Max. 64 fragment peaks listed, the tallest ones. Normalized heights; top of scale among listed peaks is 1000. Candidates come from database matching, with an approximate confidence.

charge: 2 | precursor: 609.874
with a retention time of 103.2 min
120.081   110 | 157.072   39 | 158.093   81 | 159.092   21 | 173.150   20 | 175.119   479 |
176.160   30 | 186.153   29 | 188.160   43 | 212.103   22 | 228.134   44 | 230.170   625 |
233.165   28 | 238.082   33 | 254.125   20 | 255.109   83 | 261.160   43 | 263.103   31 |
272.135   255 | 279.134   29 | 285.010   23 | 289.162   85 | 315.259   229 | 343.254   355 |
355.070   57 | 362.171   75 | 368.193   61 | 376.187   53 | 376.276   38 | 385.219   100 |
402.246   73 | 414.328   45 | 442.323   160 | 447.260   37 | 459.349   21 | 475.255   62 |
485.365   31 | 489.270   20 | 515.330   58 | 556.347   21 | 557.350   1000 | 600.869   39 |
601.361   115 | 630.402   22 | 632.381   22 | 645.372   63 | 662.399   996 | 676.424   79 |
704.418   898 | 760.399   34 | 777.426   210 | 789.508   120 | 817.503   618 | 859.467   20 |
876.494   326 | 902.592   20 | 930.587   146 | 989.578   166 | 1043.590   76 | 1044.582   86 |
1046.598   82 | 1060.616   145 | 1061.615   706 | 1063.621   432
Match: (+229.16)-LVDFIINR (prob. 99%)
Modifications: a TMT 6/10/11-plex tag on the N-terminus
Calculated monoisotopic mass: 1217.7335 Da
Share of listed intensity explained: 76%
Backbone bonds with an ion: 7 of 7
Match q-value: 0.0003
Species: Drosophila melanogaster
Neutral mass: 1217.733 Da
Residues the ladder does not order: none
Explained peaks: Imm-F = 120.081, y1-NH3 = 158.093, y1 = 175.119, IN internal = 228.134, tag ion = 230.170, FI-CO internal = 233.165, FI internal = 261.160, DF internal = 263.103, y2-NH3 = 272.135, y2 = 289.162, a1 = 315.259, b1 = 343.254, VDF internal = 362.171, DFI internal = 376.187, y3-NH3 = 385.219, y3 = 402.246, a2 = 414.328, b2 = 442.323, VDFI internal = 475.255, DFII internal = 489.270, y4 = 515.330, b3 = 557.350, prec-H2O(2+) = 600.869, prec-NH3(2+) = 601.361, y5-NH3 = 645.372, y5 = 662.399, a4 = 676.424, b4 = 704.418, y6-NH3 = 760.399, y6 = 777.426, a5 = 789.508, b5 = 817.503, y7-NH3 = 859.467, y7 = 876.494, a6 = 902.592, b6 = 930.587

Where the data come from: Sampled organism(s): Drosophila melanogaster. Conditions of this sample: run type: fraction series; strain: w1118; material: thorax (skeletal muscle), male; mixed conditions: age 1 week and 8 weeks; fraction: 13. The protein sample was treated with trypsin for digestion. Spectra were acquired by HCD fragmentation; the instrument was Orbitrap Fusion.